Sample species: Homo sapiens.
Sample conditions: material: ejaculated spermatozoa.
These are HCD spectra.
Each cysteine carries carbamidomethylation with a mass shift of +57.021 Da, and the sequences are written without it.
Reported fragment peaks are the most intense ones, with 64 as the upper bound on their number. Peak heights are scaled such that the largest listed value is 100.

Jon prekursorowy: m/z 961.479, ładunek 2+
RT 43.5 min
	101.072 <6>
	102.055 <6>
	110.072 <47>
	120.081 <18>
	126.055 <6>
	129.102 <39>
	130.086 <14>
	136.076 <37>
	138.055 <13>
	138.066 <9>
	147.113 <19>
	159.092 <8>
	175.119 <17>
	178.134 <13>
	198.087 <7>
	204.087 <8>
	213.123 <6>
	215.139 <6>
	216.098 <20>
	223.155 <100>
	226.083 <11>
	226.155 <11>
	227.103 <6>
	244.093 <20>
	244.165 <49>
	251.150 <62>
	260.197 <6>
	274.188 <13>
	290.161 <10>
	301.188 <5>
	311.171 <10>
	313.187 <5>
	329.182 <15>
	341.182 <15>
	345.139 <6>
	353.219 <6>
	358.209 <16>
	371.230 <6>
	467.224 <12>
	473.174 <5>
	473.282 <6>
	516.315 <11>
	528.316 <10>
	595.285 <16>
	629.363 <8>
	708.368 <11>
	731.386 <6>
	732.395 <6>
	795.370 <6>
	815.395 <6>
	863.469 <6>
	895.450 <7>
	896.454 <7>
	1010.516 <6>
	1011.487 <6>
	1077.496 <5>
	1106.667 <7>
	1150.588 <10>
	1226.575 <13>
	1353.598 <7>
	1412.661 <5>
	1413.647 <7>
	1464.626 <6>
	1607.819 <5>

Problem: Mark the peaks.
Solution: y1 at 147.113, y2 at 244.165, y3 at 358.209, y5 at 528.316, y6 at 629.363, y8 at 863.469, b2 at 251.150, b4 at 467.224, b5 at 595.285, b6 at 708.368, y1-H2O at 129.102, y1-NH3 at 130.086, y2-H2O at 226.155, y3-NH3 at 341.182, y11-CH4SO at 1150.588, a2 at 223.155, int IT at 215.139, int DQ-CO at 216.098, int DQ at 244.093, int TDQ at 345.139, imm Q at 101.072, imm H at 110.072, imm F at 120.081

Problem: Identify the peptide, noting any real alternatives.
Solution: HITDQIGM[Oxidation]FSFTGLNPK [confident, 99%]